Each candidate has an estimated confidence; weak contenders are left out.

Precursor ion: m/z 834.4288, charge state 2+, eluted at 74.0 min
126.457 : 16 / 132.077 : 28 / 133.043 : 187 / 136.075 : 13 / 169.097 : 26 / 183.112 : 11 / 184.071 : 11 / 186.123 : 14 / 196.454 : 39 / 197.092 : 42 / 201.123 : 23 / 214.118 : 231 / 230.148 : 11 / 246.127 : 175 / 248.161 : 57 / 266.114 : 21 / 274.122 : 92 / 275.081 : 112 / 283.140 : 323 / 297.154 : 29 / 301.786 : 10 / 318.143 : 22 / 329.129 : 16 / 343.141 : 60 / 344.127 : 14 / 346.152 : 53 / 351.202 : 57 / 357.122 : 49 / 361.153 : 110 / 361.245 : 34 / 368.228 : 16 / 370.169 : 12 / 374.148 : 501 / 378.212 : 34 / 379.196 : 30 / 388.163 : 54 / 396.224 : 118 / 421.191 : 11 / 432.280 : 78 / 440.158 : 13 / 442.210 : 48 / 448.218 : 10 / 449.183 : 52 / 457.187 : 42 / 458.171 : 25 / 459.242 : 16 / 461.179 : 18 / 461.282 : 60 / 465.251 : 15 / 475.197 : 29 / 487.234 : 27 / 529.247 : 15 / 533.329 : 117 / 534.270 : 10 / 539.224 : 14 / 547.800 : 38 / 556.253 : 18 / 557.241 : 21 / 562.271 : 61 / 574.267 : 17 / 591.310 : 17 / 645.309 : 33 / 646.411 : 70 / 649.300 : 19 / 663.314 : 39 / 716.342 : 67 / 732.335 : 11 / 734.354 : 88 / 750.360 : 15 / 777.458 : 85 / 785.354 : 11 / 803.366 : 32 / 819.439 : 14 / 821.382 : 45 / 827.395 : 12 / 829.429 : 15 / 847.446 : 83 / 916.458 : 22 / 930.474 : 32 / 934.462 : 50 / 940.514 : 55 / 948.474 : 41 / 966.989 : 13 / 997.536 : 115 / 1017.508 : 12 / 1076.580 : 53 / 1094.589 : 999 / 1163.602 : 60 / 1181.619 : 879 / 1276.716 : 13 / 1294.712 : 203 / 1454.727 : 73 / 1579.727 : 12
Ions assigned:
133.043: imm. C(cam)
136.075: imm. Y
183.112: int. IS-H2O
186.123: a2
197.092: b2-NH3
201.123: int. IS
214.118: b2
230.148: y2-H2O
246.127: int. C(+57.02)I-CO
248.161: y2
274.122: int. C(+57.02)I
275.081: int. NC(+57.02)
318.143: int. PGY
343.141: int. C(+57.02)IS-H2O
346.152: a3
357.122: b3-NH3
361.153: int. C(+57.02)IS
361.245: y3
374.148: b3
388.163: int. NC(+57.02)I
432.280: y4
449.183: int. PGYM
475.197: int. NC(+57.02)IS
487.234: b4
533.329: y5
547.800: y10++
556.253: b5-H2O
557.241: b5-NH3
562.271: int. PGYML
574.267: b5
591.310: y11++
646.411: y6
663.314: int. PGYMLT
777.458: y7
940.514: y8
997.536: y9
1076.580: y10-H2O
1094.589: y10
1163.602: y11-H2O
1181.619: y11
1276.716: y12-H2O
1294.712: y12
1454.727: y13
Call: VNC(+57.02)ISPGYMLTALTK
Estimated probability: 0.99
Close rivals: none
Mods: carbamidomethylation on C3
Calculated monoisotopic mass: 1666.8422 Da
Precursor error: +0.5 ppm
Backbone bonds with an ion: 12 of 14
Order taken from the database: V1-N2, T14-K15

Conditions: Species: Sordaria macrospora. Digested with trypsin.